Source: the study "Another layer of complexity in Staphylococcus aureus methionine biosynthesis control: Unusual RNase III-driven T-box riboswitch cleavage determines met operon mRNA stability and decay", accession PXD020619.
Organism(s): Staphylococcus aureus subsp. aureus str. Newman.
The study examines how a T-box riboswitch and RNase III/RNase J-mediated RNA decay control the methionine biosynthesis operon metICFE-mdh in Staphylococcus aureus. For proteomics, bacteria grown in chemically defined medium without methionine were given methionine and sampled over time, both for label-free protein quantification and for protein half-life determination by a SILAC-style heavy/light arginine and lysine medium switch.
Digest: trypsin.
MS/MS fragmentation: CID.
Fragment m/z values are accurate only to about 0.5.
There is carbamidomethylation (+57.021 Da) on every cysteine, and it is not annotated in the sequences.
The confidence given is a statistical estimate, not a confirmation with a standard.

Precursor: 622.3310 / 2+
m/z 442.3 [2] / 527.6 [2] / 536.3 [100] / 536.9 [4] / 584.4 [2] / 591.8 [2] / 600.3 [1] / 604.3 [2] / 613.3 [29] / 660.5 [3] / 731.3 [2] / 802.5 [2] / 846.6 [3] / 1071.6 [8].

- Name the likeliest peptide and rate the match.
  ATPQWFASISK(+8), probability 99%

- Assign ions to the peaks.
  442.3 [y4]; 536.3 [y9(2+)]; 584.4 [b5]; 613.3 [p-H2O(2+)]; 660.5 [y6]; 731.3 [b6]; 802.5 [b7]; 846.6 [y7]; 1071.6 [y9 or b10-H2O]